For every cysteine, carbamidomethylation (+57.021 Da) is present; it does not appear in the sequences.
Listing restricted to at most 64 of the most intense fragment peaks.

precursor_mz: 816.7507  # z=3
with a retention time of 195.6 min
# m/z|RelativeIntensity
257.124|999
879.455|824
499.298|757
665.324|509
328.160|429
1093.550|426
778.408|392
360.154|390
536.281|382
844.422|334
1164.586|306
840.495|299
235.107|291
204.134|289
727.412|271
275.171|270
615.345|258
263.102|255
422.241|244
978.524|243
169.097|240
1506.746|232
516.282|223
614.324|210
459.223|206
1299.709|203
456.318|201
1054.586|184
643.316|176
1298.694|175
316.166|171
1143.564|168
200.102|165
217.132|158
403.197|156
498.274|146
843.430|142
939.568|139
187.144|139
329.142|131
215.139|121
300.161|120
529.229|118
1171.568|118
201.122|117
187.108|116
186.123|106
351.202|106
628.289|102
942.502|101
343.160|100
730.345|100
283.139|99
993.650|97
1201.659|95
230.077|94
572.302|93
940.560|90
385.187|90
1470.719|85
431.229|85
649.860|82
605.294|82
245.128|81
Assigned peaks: 257.124 b3, 879.455 y8, 665.324 y6, 328.160 b4, 1093.550 y10, 778.408 y7, 536.281 y5, 1164.586 y11, 235.107 internal FS, 204.134 y2, 275.171 y3, 615.345 internal PAFSLV, 422.241 y4, 978.524 y9, 169.097 internal AP, 1506.746 y15, 516.282 internal PAFSL, 643.316 b7, 316.166 internal PAF, 200.102 internal AQ, 403.197 internal PAFS, 843.430 b9, 187.144 internal TL-CO, 215.139 internal TL, 1171.568 b13, 201.122 internal SL, 187.108 y2-NH3, 186.123 y2-H2O, 942.502 b10, 343.160 internal GGDL, 730.345 b8, 230.077 internal GGD, 1470.719 b16, 431.229 y8-H2O++
Top candidate: GAQAPAFSLVGGDLADVTLENFAGK
P(correct): 99%
Precursor error: -1.2 ppm; Intensity explained: 61%; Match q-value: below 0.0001; Source protein: Thiol peroxidase (tpx, P57668); Organism: Pseudomonas aeruginosa; Observed mass: 2447.230 Da; Order not shown by the fragments: G1-Q3, P5-F7, G11-D13, G24-K25
Probable second peptide in the scan: DFAPFDVILDPVGAR (2+), giving 263.102 b2, 499.298 y5, 614.324 y6, 727.412 y7, 840.495 y8, 1054.586 y10, 1201.659 y11

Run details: Taxon: Pseudomonas aeruginosa PAO1. Conditions of this sample: material: cells; medium: M9 minimal medium; time: 16 h (mid-log phase). Protein cleavage by trypsin. Spectra from Q Exactive.